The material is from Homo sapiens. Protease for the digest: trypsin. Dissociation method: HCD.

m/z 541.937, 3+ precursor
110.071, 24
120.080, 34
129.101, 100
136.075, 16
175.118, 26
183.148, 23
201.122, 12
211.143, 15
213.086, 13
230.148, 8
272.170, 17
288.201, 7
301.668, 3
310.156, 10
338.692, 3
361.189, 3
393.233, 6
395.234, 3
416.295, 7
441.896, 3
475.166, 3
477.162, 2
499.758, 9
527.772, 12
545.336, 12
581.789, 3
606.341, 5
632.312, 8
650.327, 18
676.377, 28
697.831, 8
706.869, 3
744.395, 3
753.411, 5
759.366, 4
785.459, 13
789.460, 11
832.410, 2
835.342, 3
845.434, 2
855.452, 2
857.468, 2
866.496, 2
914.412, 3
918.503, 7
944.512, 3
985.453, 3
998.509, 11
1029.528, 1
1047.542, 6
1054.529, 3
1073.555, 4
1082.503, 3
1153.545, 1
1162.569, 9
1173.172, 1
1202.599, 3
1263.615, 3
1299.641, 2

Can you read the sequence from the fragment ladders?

Converting the precursor at m/z 541.937 (3+) to neutral mass gives 1622.789 Da.

y series, C-terminal residue first, counted from water plus a proton (19.018):
y1 175.118: +156.100 = R
y2 288.201: +113.083 = L/I
y3 416.295: +128.094 = K
y4 545.336: +129.041 = E
y5 676.377: +131.041 = M
y6 789.460: +113.083 = L/I
y7 918.503: +129.043 = E
y8 1047.542: +129.039 = E
y9 1162.569: +115.027 = D
y10 1263.615: +101.046 = T
From the last y ion to the whole peptide (MH+): 360.18 = a gap (residues unknown)

b series, reading in from the N-terminus, initial value a proton (1.007):
b2 230.148: +229.141 = possibly K + T
b3 361.189: +131.041 = M
b? 835.342: +474.153 = a gap (residues unknown)

Sequence with mass gaps: {229.141}MTDEELMEKLR. Each L may be isoleucine.

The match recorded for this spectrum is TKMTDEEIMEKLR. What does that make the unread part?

TK weighs 229.143, for the gap of 229.141.
Whole peptide: calculated 1622.801 Da, measured 1622.789.

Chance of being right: 99%
Peak assignments: 175.118 is y1, 230.148 is b2, 288.201 is y2, 338.692 is y5^2, 361.189 is b3, 395.234 is y6^2, 416.295 is y3, 475.166 is int(TDEE), 477.162 is int(MTDE), 545.336 is y4, 581.789 is y9^2, 632.312 is y10^2, 676.377 is y5, 697.831 is y11^2, 789.460 is y6, 835.342 is b7, 918.503 is y7, 1029.528 is y8-18, 1047.542 is y8, 1162.569 is y9, 1263.615 is y10